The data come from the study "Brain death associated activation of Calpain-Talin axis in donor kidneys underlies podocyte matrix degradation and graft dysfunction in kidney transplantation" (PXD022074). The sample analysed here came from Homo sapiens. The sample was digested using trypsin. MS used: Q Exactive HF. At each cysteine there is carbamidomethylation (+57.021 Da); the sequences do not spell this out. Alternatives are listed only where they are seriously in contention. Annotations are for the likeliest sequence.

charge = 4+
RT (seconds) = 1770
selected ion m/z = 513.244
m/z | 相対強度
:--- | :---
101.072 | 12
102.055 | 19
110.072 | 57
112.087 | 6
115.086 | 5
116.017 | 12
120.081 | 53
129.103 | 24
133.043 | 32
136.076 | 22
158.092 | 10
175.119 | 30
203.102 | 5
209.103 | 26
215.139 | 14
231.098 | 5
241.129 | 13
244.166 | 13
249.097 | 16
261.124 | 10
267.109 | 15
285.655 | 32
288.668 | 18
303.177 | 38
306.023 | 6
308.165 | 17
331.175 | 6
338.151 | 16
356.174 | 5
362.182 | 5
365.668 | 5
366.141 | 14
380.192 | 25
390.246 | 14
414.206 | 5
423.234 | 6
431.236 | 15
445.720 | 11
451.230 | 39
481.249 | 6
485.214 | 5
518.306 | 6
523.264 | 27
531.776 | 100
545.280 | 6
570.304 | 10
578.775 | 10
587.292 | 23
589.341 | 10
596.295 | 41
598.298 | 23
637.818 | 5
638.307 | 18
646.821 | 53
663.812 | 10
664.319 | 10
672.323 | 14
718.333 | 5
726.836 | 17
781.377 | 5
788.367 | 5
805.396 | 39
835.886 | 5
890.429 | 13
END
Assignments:
| m/z | ion |
|---|---|
| 175.119 | y1 +R |
| 303.177 | y3 +GA |
| 431.236 | y4 +Q |
| 545.280 | y5 +N |
| 805.396 | y7 +PY |
| 481.249 | y8++ +R |
| 531.776 | y9++ +T |
| 596.295 | y10++ +E |
| 646.821 | y11++ +T |
| 726.836 | y12++ +C |
| 835.886 | y14++ +AF |
| 380.192 | b3 +LEH |
| 451.230 | b4 +A |
| 598.298 | b5 +F |
| 158.092 | y1-NH3 |
| 414.206 | y4-NH3 |
| 788.367 | y7-NH3 |
| 523.264 | y9-NH3++ |
| 587.292 | y10-H2O++ |
| 637.818 | y11-H2O++ |
| 638.307 | y11-NH3++ |
| 362.182 | b3-H2O |
| 215.139 | a2 |
| 423.234 | a4 |
| 570.304 | a5 |
| 203.102 | int TE-CO |
| 209.103 | int HA |
| 231.098 | int TE |
| 249.097 | int EH-H2O |
| 261.124 | int PY |
| 267.109 | int EH |
| 356.174 | int HAF |
| 485.214 | int EHAF |
| 101.072 | imm(Q) |
| 102.055 | imm(E) |
| 110.072 | imm(H) |
| 112.087 | imm(R-NH3) |
| 120.081 | imm(F) |
| 133.043 | imm(C(cam)) |
| 136.076 | imm(Y) |
Proposed sequence: LEHAFCTETRPYNQGAR
Confidence in the match: 99%
Chemical formula: C87H132N28O28S; Monoisotopic mass: 2048.9487 Da; Bonds covered: 12 of 16; Source protein: Methylthioribose-1-phosphate isomerase (MRI1, Q9BV20); Order not shown by the fragments: L1-H3, P11-Y12, G15-A16